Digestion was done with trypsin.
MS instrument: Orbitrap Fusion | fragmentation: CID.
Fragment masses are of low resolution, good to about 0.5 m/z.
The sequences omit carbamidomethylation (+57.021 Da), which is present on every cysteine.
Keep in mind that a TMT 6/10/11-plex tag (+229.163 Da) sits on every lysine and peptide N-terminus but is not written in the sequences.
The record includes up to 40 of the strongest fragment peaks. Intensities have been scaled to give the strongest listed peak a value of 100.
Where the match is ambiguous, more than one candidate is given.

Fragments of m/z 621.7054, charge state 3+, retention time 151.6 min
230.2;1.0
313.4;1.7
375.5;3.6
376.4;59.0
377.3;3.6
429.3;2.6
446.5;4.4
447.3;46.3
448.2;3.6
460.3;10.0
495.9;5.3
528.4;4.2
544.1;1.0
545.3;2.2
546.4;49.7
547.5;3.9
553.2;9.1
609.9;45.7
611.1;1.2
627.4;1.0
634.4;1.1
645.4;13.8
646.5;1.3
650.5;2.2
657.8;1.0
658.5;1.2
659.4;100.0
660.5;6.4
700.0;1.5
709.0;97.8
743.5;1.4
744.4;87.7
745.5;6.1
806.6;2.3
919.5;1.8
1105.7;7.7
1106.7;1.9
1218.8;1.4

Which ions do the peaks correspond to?
y(1) +K = 376.4 | y(2) +A = 447.3 | y(3) +V = 546.4 | y(4) +V = 645.4 | b(4) = 634.4 | b(6) +DG = 806.6 | b(7) +L = 919.5 | b(7)++ = 460.3 | b(8)++ +A = 495.9 | b(9) +D = 1105.7 | b(9)++ = 553.2 | b(10) +L = 1218.8 | b(10)++ = 609.9 | b(11)++ +V = 659.4 | b(12)++ +V = 709.0 | b(13)++ +A = 744.4 | y(2)-H2O = 429.3 | y(3)-H2O = 528.4 | b(3)-H2O = 545.3 | b(11)-H2O++ = 650.5 | y(1) isotope = 377.3 | y(2) isotope = 448.2 | y(3) isotope = 547.5 | y(4) isotope = 646.5 | b(9) isotope = 1106.7

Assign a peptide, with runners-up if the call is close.
VSFADGLADLVVAK [99%]